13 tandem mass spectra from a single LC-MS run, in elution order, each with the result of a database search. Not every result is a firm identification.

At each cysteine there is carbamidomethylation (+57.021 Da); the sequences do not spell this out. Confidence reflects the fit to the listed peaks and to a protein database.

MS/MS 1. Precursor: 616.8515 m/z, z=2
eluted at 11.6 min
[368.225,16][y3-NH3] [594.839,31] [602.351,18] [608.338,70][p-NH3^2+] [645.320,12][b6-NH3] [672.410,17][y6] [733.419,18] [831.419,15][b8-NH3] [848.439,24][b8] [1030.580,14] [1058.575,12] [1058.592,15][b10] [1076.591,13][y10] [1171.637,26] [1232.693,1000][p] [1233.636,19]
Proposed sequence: RTTTTTVSPLR
Confidence: 90%
Competing matches: nothing close
Matched intensity: 90%; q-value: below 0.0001

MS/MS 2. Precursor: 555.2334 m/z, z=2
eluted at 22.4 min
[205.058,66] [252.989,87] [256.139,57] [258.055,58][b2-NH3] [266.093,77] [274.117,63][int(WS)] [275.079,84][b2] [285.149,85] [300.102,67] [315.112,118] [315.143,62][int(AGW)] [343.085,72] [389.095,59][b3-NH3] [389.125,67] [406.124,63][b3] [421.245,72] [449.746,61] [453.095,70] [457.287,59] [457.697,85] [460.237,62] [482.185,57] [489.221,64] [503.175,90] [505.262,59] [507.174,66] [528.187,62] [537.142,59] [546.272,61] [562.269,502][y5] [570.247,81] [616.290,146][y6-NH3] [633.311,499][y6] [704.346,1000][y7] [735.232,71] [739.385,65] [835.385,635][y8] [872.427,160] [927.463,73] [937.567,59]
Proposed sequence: NCMAAGWSGR
Confidence: 90%
Competing matches: nothing close
Matched intensity: 60%; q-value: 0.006

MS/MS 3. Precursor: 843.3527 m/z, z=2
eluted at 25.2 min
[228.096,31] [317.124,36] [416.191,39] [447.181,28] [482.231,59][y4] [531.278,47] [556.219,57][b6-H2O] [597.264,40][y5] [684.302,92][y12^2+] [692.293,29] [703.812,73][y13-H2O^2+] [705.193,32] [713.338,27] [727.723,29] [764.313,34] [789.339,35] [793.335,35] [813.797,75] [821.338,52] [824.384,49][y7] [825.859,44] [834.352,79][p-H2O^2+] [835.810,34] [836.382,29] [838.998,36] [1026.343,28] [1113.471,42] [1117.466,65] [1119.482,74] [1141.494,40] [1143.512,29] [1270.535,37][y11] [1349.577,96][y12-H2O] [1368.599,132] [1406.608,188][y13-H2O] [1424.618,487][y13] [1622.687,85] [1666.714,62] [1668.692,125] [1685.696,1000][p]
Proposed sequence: TCGPGTCQNLDGSYR
Confidence: 90%
Competing matches: nothing close
Matched intensity: 62%; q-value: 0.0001

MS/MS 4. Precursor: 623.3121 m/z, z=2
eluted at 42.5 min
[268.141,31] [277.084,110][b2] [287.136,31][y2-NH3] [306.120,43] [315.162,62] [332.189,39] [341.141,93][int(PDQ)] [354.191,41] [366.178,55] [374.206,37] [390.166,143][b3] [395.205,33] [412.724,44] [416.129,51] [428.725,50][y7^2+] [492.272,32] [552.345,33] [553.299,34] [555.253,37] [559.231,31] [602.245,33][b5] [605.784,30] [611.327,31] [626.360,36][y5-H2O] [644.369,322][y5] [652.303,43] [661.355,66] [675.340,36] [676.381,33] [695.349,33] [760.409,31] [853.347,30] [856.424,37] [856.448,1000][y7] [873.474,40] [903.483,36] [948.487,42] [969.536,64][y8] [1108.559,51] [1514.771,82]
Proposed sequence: M[+15.9949]EIPDQVLER
Confidence: 90%
Competing matches: nothing close
Matched intensity: 61%; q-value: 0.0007

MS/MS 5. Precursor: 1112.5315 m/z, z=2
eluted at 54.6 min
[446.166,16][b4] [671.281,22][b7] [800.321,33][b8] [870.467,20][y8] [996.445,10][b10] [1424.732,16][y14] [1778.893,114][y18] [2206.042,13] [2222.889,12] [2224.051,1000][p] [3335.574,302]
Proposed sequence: GECVPGAEPVAAESPSEITAPR
Confidence: 60%
Competing matches: nothing close

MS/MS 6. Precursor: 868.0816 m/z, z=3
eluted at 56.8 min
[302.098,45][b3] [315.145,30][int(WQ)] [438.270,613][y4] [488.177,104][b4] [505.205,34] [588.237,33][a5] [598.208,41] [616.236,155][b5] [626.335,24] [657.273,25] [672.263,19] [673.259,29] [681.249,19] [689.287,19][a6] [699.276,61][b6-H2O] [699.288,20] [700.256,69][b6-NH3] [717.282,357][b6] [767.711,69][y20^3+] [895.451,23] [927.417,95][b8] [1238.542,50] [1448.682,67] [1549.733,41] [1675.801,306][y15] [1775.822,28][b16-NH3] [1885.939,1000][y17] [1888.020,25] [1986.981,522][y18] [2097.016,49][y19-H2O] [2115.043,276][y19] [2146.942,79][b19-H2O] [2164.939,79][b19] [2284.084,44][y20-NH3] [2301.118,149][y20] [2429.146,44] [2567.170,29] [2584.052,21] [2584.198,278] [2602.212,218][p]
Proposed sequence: DGEWQTPLPACRPQGVPCDPPPK
Confidence: 90%
Competing matches: nothing close
Matched intensity: 85%; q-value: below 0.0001

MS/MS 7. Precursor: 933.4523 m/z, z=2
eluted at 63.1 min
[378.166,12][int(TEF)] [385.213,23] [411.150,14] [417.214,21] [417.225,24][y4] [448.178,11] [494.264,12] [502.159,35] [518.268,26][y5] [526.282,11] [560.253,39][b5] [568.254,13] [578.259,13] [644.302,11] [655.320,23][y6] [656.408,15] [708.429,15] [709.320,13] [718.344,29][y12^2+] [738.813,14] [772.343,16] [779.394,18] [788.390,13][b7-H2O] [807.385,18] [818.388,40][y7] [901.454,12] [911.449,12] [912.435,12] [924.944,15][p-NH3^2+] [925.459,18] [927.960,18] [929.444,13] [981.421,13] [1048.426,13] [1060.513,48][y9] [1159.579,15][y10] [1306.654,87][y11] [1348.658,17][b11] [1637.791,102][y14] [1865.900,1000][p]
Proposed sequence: LDTTEFVELYHTGGQR
Confidence: 99%
Competing matches: nothing close
Matched intensity: 80%; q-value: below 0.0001

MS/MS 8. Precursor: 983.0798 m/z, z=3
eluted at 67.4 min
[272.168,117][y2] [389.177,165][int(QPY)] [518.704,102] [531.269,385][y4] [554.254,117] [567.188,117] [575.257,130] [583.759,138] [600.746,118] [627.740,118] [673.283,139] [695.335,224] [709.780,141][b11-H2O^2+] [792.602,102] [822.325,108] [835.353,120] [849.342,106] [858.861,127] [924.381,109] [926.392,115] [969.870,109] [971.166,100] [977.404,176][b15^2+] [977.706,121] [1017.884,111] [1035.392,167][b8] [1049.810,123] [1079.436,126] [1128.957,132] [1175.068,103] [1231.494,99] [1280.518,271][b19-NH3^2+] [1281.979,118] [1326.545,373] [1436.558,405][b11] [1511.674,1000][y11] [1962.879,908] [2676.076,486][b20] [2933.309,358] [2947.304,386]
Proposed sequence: M[+15.9949]FIHCNTDLCQPYQENWYCVPR
Confidence: 60%
Competing matches: nothing close

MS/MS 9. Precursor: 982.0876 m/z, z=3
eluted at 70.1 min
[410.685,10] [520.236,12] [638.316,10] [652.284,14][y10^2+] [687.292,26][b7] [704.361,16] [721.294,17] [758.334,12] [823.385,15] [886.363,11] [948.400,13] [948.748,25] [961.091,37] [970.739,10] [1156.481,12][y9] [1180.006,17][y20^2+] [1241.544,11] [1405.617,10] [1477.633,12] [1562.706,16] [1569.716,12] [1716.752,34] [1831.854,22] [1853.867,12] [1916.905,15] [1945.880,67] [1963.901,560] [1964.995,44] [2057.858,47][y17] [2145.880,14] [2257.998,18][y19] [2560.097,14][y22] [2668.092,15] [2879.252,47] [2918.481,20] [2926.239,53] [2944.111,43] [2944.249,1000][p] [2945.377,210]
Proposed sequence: TPGESNTLSCTTSGFTFSSYHM[+15.9949]AWMK
Confidence: 35%
Competing matches: TPGESNTLSCTTSGFTFSSYHMAWM[+15.9949]K - 25%
Localization is not certain.

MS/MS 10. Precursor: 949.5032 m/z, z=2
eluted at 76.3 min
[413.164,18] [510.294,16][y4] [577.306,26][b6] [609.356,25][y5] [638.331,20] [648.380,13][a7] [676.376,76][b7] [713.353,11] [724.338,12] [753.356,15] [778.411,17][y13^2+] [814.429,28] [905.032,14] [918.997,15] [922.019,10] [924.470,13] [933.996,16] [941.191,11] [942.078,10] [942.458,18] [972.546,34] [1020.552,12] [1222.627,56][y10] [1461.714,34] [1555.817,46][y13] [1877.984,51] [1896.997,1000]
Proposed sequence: GTLAPHVPWQAMVYLSK
Confidence: 90%
Competing matches: nothing close
Matched intensity: 17%; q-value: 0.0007

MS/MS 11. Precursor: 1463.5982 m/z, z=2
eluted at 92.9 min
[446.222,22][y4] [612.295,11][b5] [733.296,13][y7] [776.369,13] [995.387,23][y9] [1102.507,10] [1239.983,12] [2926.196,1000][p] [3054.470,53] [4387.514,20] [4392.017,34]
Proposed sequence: LTYAYYFGGDAGDAFDGFDFGDDPSDK
Confidence: 55%
Competing matches: LTYAFYYGGDAGDAFDGFDFGDDPSDK - 5%
The fragments do not clearly separate these candidates.

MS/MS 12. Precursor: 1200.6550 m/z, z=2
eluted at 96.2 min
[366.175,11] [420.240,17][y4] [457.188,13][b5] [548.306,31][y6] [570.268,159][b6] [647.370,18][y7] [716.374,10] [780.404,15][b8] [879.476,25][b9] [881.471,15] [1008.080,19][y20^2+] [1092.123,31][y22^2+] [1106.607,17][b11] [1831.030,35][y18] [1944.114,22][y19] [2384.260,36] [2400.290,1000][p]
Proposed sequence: GCPAALPLVNIYNTLGVVGAATTK
Confidence: 90%
Competing matches: nothing close
Matched intensity: 95%; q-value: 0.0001

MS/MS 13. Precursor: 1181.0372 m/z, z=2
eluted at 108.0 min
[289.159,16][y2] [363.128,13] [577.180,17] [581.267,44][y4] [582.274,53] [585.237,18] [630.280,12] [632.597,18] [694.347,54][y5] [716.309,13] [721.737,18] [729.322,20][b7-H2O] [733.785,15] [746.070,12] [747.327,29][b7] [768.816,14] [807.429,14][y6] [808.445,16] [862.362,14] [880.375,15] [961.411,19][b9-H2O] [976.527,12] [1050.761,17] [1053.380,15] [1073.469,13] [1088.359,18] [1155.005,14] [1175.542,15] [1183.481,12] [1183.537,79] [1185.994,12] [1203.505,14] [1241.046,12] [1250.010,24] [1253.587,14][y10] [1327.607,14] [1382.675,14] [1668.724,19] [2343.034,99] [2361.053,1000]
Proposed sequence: VTECGTVMTEETDTIIYENR
Confidence: 90%
Competing matches: nothing close
Matched intensity: 11%; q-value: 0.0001

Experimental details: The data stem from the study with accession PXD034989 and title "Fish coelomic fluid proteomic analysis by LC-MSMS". The study characterises the proteome of rainbow trout coelomic fluid and looks for proteins that explain why salmonid eggs stay viable after ovulation. Coelomic fluid from three salmonid species was compared with ovarian fluid from non-salmonid fishes. Rainbow trout coelomic fluid was also fractionated by gel filtration and anion exchange, and the fractions that preserved egg viability were analysed. Protease for the digest: trypsin. The spectra were recorded on timsTOF Pro.